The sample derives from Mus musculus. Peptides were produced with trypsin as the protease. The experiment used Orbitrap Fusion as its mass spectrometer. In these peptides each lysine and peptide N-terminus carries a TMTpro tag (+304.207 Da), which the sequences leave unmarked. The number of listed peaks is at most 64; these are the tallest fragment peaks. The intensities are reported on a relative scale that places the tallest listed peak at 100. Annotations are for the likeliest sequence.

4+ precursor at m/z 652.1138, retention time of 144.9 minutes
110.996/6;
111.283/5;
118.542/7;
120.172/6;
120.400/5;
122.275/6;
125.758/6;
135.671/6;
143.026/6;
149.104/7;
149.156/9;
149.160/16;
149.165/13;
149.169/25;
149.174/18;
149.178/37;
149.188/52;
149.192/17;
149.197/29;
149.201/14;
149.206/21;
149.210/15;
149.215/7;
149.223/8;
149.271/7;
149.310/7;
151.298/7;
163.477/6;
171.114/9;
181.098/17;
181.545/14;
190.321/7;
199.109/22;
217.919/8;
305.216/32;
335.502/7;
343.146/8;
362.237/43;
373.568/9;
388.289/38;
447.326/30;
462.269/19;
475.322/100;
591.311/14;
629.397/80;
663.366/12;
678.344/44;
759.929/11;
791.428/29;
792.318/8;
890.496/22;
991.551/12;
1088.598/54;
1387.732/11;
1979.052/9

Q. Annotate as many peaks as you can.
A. 462.269 (y4), 591.311 (y5), 678.344 (y6), 791.428 (y7), 890.496 (y8), 991.551 (y9), 1088.598 (y10), 362.237 (b1), 475.322 (b2), 629.397 (b4), 447.326 (a2), 171.114 (int PT-CO), 181.098 (int PT-H2O), 199.109 (int PT), 663.366 (int DDK), 305.216 (tag ion)

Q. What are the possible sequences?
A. GLPGPEDDKPTVISELSSR (99%)

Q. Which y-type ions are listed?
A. y4, y5, y6, y7, y8, y9 and y10.

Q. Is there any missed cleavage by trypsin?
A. No missed cleavages.

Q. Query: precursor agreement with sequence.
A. The computed m/z is 652.1137; the error is therefore +0.2 ppm.

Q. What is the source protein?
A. SH3 and multiple ankyrin repeat domains protein 3 (Shank3, Q4ACU6), residues 1482 to 1500.